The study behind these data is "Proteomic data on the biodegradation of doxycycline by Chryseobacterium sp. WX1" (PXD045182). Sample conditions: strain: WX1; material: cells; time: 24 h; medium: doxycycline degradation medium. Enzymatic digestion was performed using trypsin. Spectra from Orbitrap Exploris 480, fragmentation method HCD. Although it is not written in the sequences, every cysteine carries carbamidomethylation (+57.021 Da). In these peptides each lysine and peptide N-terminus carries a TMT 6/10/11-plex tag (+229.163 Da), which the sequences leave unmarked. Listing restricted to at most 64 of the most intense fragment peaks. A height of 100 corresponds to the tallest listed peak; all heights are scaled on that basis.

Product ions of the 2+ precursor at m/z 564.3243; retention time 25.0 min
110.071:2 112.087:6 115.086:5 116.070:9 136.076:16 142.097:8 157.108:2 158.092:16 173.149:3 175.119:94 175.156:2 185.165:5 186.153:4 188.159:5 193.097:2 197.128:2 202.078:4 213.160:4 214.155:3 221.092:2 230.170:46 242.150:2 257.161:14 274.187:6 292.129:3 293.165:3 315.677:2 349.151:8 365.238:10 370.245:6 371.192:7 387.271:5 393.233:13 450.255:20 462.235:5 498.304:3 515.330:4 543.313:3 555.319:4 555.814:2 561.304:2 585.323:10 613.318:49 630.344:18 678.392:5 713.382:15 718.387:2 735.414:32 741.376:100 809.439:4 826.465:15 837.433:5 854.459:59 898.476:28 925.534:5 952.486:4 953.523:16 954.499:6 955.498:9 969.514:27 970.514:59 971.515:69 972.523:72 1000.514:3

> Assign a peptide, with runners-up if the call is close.
YGYQLVR
Confidence: confident, 99%
Not ruled out: n/a

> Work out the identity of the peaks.
175.12 [y1] | 274.19 [y2] | 387.27 [y3] | 515.33 [y4] | 678.39 [y5] | 735.41 [y6] | 393.23 [b1] | 450.26 [b2] | 613.32 [b3] | 741.38 [b4] | 854.46 [b5] | 953.52 [b6] | 157.11 [y1-H2O] | 158.09 [y1-NH3] | 257.16 [y2-NH3] | 370.25 [y3-NH3] | 498.30 [y4-NH3] | 718.39 [y6-NH3] | 837.43 [b5-NH3] | 365.24 [a1] | 585.32 [a3] | 713.38 [a4] | 826.47 [a5] | 925.53 [a6] | 555.32 [precursor-H2O(2+)] | 555.81 [precursor-NH3(2+)] | 185.17 [int. LV-CO] | 193.10 [int. GY-CO] | 213.16 [int. LV] | 214.16 [int. QL-CO] | 221.09 [int. GY] | 242.15 [int. QL] | 292.13 [int. YQ] | 349.15 [int. GYQ] | 462.24 [int. GYQL] | 112.09 [imm R-NH3] | 136.08 [imm Y] | 230.17 [cleaved tag]